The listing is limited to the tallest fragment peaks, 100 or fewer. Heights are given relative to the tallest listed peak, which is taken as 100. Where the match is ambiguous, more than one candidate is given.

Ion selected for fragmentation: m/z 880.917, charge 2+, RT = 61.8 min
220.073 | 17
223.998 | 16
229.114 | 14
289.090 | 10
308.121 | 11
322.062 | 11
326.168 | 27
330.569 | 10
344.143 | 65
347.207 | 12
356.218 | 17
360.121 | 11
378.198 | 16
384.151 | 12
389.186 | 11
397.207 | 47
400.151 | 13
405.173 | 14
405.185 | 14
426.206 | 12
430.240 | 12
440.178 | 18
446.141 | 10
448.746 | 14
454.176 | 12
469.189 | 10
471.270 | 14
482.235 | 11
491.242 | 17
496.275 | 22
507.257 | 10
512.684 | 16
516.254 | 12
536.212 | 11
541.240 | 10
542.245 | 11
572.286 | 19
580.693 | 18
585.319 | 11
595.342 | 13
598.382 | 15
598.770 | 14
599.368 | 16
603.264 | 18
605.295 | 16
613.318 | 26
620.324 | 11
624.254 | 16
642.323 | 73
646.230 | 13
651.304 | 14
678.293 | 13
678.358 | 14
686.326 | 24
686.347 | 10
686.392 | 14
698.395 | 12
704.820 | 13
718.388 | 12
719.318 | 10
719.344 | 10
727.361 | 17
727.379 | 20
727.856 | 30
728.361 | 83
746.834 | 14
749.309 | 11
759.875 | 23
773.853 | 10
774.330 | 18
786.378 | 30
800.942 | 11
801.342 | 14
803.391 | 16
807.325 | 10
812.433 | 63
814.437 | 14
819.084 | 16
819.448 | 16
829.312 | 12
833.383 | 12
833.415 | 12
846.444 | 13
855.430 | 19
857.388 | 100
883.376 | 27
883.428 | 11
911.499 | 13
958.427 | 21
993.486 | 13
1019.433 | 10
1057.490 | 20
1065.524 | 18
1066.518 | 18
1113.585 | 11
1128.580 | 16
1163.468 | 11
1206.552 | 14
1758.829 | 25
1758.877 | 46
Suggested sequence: GSYPVEAVTYM(ox)AETAR
Match probability: 30%
Other contenders: something unlisted (70%)
Annotation:
y3: 347.207
y7: 857.388
y8: 958.427
y9: 1057.490
y13 2+: 727.361
b3: 308.121
b4: 405.173
b8: 803.391
b7-H2O: 686.326

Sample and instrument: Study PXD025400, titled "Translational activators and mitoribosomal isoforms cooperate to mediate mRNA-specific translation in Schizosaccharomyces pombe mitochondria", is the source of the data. The material is from Schizosaccharomyces pombe 927. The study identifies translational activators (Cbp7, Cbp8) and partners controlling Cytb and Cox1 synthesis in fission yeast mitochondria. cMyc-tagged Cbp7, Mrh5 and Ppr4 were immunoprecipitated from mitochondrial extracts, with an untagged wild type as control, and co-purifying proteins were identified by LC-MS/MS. Conditions of this sample: material: mitochondria; extract: anti-cMyc immunoprecipitate. Protease for the digest: trypsin. Acquisition was done on timsTOF Pro.